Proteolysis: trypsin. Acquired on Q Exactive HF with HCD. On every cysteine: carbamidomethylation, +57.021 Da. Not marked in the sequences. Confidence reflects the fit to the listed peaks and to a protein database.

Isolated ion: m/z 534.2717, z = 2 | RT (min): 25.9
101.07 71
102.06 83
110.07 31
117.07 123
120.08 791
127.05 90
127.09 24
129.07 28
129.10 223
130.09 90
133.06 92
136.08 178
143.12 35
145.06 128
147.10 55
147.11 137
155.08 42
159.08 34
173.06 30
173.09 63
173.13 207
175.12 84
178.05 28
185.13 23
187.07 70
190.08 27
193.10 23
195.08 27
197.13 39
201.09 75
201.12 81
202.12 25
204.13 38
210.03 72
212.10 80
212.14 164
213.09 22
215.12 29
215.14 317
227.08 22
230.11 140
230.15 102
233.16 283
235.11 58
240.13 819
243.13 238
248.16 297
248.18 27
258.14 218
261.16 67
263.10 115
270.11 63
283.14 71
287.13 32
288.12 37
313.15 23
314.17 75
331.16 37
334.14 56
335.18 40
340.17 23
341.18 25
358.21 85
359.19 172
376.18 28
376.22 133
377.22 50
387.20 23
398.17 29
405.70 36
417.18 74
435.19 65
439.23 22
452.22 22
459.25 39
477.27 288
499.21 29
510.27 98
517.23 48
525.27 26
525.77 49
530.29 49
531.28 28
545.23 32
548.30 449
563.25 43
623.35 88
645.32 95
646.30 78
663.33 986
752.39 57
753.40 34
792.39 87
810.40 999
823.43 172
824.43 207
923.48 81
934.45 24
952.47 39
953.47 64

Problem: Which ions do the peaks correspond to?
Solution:
| m/z | ion |
|---|---|
| 147.11 | y1 |
| 248.16 | y2 |
| 376.22 | y3 |
| 477.27 | y4 |
| 548.30 | y5 |
| 663.33 | y6 |
| 810.40 | y7 |
| 405.70 | y7++ |
| 923.48 | y8 |
| 145.06 | b2 |
| 258.14 | b3 |
| 129.10 | y1-H2O |
| 130.09 | y1-NH3 |
| 358.21 | y3-H2O |
| 359.19 | y3-NH3 |
| 459.25 | y4-H2O |
| 530.29 | y5-H2O |
| 645.32 | y6-H2O |
| 646.30 | y6-NH3 |
| 792.39 | y7-H2O |
| 127.05 | b2-H2O |
| 240.13 | b3-H2O |
| 387.20 | b4-H2O |
| 117.07 | a2 |
| 230.15 | a3 |
| 525.27 | precursor-H2O++ |
| 155.08 | int(AT-H2O) |
| 159.08 | int(DA-CO) |
| 173.09 | int(AT) |
| 173.13 | int(SL-CO) |
| 187.07 | int(DA) |
| 201.12 | int(SL) |
| 202.12 | int(TQ-CO) |
| 212.10 | int(TQ-H2O) |
| 230.11 | int(TQ) |
| 233.16 | int(LF-CO) |
| 235.11 | int(FD-CO) |
| 261.16 | int(LF) |
| 263.10 | int(FD) |
| 270.11 | int(DAT-H2O) |
| 288.12 | int(DAT) |
| 313.15 | int(TQT-H2O) |
| 331.16 | int(TQT) |
| 334.14 | int(FDA) |
| 435.19 | int(FDAT) |
| 101.07 | Q immonium |
| 120.08 | F immonium |

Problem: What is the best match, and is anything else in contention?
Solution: GSLFDATQTK, 99%

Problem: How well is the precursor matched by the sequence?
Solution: The theoretical m/z is 534.2720, which gives an error of -0.6 ppm.